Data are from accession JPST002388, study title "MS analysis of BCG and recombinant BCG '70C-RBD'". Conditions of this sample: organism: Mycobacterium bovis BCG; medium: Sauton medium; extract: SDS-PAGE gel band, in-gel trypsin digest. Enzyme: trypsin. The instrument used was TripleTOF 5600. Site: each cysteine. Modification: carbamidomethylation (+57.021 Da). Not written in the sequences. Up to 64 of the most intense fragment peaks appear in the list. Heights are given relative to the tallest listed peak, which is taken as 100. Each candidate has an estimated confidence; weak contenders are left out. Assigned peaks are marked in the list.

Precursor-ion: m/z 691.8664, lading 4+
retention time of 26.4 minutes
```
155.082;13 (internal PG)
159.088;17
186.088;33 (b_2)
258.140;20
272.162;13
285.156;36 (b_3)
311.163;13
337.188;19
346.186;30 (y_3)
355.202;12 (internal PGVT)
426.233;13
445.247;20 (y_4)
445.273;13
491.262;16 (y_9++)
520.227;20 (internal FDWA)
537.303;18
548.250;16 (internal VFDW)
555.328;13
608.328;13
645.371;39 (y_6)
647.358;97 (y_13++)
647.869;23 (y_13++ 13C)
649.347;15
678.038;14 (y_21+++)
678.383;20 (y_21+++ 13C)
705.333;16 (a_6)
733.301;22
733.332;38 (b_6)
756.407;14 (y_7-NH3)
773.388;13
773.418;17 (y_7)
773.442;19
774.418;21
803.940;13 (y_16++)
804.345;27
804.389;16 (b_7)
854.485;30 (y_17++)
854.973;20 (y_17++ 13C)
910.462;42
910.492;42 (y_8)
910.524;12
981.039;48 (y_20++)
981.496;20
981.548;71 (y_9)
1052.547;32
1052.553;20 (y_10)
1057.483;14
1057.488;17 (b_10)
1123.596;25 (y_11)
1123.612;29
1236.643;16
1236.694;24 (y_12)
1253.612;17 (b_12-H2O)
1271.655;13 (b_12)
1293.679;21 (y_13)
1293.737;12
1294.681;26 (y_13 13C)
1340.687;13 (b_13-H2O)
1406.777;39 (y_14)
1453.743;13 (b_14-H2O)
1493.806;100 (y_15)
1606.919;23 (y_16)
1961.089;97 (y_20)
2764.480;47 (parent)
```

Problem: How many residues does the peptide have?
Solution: 27 amino acid residues.

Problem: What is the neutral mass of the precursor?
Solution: From (m/z − 1.00728) × 4 we get 2763.436 Da.

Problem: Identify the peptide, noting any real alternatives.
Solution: GQVFDWAPGVTLSLGLAAAHQSIVGNR
Estimated confidence: 99%

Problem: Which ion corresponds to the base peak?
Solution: The peak at m/z 1493.806 comes from y_15, that is, the last 15 residues (SLGLAAAHQSIVGNR), charge 1+.

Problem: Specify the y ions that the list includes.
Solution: y3, y4, y6, y7, y8, y9, y10, y11, y12, y13, y14, y15, y16, y17, y20 and y21.

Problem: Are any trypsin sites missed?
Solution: Zero missed sites.